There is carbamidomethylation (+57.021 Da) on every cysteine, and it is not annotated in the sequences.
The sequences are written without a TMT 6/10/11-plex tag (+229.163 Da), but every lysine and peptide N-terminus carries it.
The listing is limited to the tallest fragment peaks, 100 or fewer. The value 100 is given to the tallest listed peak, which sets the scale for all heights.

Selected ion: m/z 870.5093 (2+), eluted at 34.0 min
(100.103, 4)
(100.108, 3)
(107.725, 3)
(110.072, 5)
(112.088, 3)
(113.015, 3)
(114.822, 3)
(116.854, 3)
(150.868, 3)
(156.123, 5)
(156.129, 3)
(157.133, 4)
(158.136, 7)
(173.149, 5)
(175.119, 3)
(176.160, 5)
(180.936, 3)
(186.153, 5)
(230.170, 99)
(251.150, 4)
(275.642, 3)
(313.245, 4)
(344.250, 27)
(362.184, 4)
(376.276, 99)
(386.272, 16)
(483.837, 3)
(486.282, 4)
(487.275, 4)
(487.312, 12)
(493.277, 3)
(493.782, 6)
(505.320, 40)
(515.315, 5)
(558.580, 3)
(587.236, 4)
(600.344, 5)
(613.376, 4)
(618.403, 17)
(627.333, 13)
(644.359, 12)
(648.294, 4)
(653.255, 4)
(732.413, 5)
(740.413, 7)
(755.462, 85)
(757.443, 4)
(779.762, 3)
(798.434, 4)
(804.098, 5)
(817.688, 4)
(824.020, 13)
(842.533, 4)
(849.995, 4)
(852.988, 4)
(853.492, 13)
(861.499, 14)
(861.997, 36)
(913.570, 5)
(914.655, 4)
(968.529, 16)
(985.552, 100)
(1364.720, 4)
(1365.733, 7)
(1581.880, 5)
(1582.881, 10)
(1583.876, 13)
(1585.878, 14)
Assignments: {"110.072": "imm H", "112.088": "imm R-NH3", "230.170": "whole tag", "251.150": "int HL", "376.276": "y1", "386.272": "b1", "487.312": "y2-H2O", "493.277": "b6++", "505.320": "y2", "515.315": "b2", "618.403": "y3", "627.333": "b3-NH3", "644.359": "b3", "740.413": "b4-NH3", "755.462": "y4", "757.443": "b4", "853.492": "b5-NH3", "861.499": "precursor-H2O++", "861.997": "precursor-NH3++", "968.529": "b6-NH3", "985.552": "b6"}
Candidates, best first:
#1 REELLDHLEK, 99%
Molecular formula: C71[13C]8H132N18[15N]2O23 | Calculated monoisotopic mass: 1738.9983 Da | Bonds covered: 8 of 9 | From protein: Tropomodulin-1 (Tmod1, P49813) | Precursor neutral mass: 1739.004 Da | Order taken from the database: L5-D6

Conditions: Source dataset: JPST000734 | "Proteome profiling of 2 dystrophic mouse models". Source organism: Mus musculus. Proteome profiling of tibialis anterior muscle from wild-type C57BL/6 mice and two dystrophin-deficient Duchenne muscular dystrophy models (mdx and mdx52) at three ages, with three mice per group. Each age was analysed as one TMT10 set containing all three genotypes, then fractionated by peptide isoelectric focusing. Conditions of this sample: strain: C57BL/6 background; material: tibialis anterior muscle; health: mixed: healthy and Duchenne muscular dystrophy models; time: 16 weeks of age; multiplexed genotypes: wild type, mdx, mdx52 (3 mice each); fraction: IEF fraction 69. Protease for the digest: trypsin. Acquired on Q Exactive with HCD.